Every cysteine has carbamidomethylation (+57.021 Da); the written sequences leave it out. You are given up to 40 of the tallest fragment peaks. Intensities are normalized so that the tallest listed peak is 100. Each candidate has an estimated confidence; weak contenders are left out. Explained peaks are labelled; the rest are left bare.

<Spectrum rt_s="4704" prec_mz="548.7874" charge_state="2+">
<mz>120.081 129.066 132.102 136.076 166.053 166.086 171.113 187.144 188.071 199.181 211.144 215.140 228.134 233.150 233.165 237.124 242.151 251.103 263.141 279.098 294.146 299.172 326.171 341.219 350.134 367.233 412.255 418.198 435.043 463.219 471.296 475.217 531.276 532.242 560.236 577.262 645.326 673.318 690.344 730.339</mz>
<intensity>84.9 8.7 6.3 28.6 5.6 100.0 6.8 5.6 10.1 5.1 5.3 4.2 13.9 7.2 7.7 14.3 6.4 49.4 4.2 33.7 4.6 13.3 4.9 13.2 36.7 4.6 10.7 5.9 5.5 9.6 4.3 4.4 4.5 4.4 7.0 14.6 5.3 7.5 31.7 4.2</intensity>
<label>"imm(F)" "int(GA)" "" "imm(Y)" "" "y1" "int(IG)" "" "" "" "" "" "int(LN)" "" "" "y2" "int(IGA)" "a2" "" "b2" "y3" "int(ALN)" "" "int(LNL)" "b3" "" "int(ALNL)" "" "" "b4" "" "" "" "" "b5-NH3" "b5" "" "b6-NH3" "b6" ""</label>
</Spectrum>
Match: DYALNLIGAF - confident, 99%
Molecular formula: C52H77N11O15 | Theoretical neutral mass: 1095.5601 Da | Precursor mass error: +0.2 ppm | Bond coverage: 8 of 9 | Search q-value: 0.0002 | Peptide ends: one end was not made by the enzyme

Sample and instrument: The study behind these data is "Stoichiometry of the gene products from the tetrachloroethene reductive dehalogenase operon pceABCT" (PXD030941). Proteolysis was carried out with trypsin. Spectra from Orbitrap Exploris 480.